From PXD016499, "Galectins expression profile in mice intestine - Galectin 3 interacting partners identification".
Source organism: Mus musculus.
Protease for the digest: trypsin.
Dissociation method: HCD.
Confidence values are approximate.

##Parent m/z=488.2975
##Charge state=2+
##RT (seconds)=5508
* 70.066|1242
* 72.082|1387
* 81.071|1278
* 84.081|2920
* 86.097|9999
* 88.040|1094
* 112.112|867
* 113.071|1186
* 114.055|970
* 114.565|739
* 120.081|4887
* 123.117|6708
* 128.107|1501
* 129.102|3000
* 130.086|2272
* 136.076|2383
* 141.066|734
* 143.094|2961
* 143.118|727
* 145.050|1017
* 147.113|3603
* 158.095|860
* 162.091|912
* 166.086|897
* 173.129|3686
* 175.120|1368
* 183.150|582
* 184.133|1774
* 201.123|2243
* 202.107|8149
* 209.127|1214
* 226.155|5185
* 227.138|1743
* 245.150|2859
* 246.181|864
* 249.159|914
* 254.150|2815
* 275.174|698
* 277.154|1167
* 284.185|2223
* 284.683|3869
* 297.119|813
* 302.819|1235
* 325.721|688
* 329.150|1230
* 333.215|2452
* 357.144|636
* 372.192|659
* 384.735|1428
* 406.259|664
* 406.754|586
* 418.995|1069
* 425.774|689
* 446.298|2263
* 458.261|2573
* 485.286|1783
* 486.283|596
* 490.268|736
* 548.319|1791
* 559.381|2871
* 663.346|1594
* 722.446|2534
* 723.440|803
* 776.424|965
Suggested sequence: [+26.0157]-NLYIISVK [85%]
Calculated mass: 974.5801 Da
Error: +0.4 ppm
Intensity explained: 37%
Bond coverage: 7 of 7
Protein match: Large ribosomal subunit protein uL14 (Rpl23, P62830)
Position in protein: 36-43
Organism: Mus musculus
Neutral mass: 974.580 Da
Marked peaks:
147.113  y1
246.181  y2
333.215  y3
446.298  y4
559.381  y5
722.446  y6
141.066  b1
254.150  b2
129.102  y1-H2O
130.086  y1-NH3
113.071  a1
226.155  a2
72.082  Imm-V
84.081  Imm-K-NH3
86.097  Imm-L/I
136.076  Imm-Y